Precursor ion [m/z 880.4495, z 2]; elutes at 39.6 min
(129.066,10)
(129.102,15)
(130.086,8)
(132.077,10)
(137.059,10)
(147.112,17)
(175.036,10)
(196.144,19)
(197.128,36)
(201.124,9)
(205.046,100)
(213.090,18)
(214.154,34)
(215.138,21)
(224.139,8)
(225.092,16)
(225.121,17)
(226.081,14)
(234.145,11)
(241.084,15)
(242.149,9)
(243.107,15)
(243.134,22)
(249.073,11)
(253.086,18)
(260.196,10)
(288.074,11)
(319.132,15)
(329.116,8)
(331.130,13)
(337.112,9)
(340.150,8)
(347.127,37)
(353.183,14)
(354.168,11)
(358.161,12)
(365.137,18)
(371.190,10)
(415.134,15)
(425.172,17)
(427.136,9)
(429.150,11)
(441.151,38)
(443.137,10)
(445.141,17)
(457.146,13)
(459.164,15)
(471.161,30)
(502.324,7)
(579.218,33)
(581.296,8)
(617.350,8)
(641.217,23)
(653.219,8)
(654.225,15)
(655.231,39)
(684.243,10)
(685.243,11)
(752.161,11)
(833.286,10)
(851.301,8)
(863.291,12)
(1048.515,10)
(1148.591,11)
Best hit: QIEIDISDLEQELSK (prob. 90%)
Modified residues: none
Chemical formula: C75H126N18O30
Calculated monoisotopic mass: 1758.8887 Da
Error: -2.4 ppm
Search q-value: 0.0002
From protein: Serine/threonine-protein kinase GIN4 (GIN4, Q12263)
Residues: 611-625
Protein's organism: Saccharomyces cerevisiae
Residues whose order the peaks leave open: Q1-I2, I4-D5, S7-L13
What each peak is: 129.102 y1-H2O | 130.086 y1-NH3 | 147.112 y1 | 214.154 a2 | 224.139 b2-H2O | 225.121 b2-NH3 | 234.145 y2 | 242.149 b2 | 353.183 b3-H2O | 354.168 b3-NH3 | 371.190 b3 | 581.296 y10++ | 1048.515 y9

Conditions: Derived from Saccharomyces cerevisiae. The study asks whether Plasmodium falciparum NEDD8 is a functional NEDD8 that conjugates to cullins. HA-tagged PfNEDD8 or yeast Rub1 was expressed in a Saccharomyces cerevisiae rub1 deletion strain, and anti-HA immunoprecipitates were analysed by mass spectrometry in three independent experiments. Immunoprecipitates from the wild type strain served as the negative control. Recorded for this sample: strain: BY4741; material: anti-HA immunoprecipitate of cell lysate; genotype: rub1 deletion expressing HA-tagged P. falciparum NEDD8; treatment: anti-HA immunoprecipitation; medium: YPD; extract: in-gel tryptic digest. Peptides were generated by digestion with trypsin. Instrument = Q Exactive HF; fragmentation = HCD.